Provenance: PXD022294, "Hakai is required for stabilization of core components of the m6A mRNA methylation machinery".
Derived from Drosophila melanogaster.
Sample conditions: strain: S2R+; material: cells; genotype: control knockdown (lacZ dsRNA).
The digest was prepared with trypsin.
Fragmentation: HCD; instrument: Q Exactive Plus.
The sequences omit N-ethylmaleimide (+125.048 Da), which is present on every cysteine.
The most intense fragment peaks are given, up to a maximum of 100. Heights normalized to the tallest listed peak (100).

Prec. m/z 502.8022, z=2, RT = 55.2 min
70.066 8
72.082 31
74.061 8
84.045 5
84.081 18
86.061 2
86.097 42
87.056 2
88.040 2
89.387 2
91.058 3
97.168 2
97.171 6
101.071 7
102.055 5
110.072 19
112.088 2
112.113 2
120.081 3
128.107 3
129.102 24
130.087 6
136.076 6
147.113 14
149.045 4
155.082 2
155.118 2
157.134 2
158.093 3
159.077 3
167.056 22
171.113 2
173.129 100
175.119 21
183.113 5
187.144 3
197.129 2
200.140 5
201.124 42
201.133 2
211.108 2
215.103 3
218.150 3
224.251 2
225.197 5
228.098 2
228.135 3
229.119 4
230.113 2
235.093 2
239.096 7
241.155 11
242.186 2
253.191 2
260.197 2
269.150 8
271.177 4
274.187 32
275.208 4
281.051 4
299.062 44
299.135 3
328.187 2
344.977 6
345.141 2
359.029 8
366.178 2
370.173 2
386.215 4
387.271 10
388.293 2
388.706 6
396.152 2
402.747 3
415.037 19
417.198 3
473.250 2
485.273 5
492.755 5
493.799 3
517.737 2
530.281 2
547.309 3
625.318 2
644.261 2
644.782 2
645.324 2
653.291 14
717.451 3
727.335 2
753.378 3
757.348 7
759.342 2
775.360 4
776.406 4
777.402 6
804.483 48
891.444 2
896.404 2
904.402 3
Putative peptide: TVSTDIIKK
Estimated probability: 0.95
Formula: C44H81N11O15
Monoisotopic mass: 1003.5914 Da
Precursor error: -1.5 ppm
Cleavages seen: 5 of 8
Measured neutral mass: 1003.590 Da
Explained peaks: 72.082 Imm-V, 74.061 a1+, 84.081 Imm-K-NH3, 86.097 Imm-L/I, 88.040 Imm-D, 129.102 y1-H2O+, 130.087 y1-NH3+, 147.113 y1+, 173.129 a2+, 183.113 b2-H2O+, 201.124 b2+, 275.208 y2+, 388.293 y3+, 402.747 y7++, 417.198 int. STDI, 493.799 p-H2O++, 717.451 y6+, 804.483 y7+